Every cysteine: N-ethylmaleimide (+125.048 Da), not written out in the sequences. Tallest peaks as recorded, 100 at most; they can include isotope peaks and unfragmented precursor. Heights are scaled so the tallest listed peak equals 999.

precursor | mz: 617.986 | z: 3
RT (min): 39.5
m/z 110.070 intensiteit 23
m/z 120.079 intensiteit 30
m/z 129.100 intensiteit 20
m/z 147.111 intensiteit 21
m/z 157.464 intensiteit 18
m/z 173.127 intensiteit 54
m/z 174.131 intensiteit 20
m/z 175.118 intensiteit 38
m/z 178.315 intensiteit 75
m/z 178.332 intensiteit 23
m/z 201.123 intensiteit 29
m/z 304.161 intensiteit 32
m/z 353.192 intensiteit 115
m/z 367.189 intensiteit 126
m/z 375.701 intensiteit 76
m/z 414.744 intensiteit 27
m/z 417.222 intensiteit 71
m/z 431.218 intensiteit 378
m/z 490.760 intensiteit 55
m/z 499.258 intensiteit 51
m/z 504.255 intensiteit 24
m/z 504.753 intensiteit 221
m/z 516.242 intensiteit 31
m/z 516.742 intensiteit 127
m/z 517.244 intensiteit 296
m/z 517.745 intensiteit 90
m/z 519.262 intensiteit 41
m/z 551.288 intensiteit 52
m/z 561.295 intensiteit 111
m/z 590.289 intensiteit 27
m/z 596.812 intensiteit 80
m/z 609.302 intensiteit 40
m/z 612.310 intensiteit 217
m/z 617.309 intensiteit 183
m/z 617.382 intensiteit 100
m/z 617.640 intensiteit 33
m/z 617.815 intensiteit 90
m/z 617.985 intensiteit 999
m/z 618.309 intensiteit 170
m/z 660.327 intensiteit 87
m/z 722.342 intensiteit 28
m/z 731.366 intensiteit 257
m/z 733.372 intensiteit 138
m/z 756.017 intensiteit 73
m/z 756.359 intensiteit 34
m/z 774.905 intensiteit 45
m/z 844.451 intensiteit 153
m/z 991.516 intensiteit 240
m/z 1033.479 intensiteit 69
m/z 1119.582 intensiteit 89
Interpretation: VRGEGPHQFIALNEER 0.99
Formula: C80H126N26O25 | Explained intensity: 62% | Backbone bonds with an ion: 8 of 15 | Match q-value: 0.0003 | Protein: BY PROTMAP: gi|472587342|gb|EMS24841.1| muconate cycloisomerase [Rhodosporidium toruloides NP11] gi|647401270|emb|CDR47398.1| RHTO0S14e03092g1_1 [Rhodosporidium toruloides] (FGENESH: predicted gene_2.628, A0A0K3C9P6)
Annotation:
| m/z | ion |
|---|---|
| 175.118 | y1 |
| 304.161 | y2 |
| 660.327 | y5 |
| 731.366 | y6 |
| 844.451 | y7 |
| 991.516 | y8 |
| 1119.582 | y9 |
| 499.258 | b5 |
| 733.372 | b7 |
| 367.189 | b7++ |
| 431.218 | b8++ |
| 504.753 | b9++ |
| 561.295 | b10++ |
| 596.812 | b11++ |
| 774.905 | b14++ |
| 551.288 | y9-H2O++ |
| 120.079 | b2-NH3++ |
| 612.310 | p-NH3+++ |
| 617.985 | p+++ |
| 110.070 | H immonium |

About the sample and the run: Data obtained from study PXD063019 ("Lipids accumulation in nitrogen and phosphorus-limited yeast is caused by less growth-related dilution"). Species listed for the study: Yarrowia lipolytica and Rhodotorula toruloides. The sample: strain: IFO0880; material: cells; method: label-free data-dependent acquisition, Orbitrap Fusion Lumos. The peptides result from digestion with trypsin. MS2 fragmentation method: HCD.